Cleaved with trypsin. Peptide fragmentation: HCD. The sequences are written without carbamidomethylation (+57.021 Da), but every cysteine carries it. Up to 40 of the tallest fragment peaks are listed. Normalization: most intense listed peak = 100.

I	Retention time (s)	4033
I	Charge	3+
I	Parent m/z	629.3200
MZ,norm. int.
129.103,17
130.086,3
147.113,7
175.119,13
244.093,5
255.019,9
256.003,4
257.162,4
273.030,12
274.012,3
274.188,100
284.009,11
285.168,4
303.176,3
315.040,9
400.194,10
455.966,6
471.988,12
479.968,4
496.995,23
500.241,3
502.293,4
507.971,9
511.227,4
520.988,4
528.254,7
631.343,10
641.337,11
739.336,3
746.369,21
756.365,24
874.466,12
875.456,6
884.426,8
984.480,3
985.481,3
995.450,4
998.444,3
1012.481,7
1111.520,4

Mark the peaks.
y2 = 274.188 | b7 = 756.365 | y6 = 746.369 | y1 = 175.119 | y7 = 874.466 | b6 = 641.337 | y5 = 631.343 | b3 = 400.194 | b8 = 884.426 | b9 = 1012.481 | b5 = 528.254 | int(DQ) = 244.093 | b2 = 285.168 | y2-NH3 = 257.162 | b5-NH3 = 511.227 | b9-NH3 = 995.450 | a9 iso1 = 985.481 | b7-NH3 = 739.336 | a9 = 984.480

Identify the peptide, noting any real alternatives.
QRN[+0.9840]GALDQQKDELDVR
Reliability: 99%
Alternatives: -

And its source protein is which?
Nucleoprotein TPR (TPR, P12270), residues 1583 to 1598.

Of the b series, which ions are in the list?
b2, b3, b5, b6, b7, b8 and b9.

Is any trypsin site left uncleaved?
2 altogether: after R2 and K10.

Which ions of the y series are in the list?
y1, y2, y5, y6 and y7.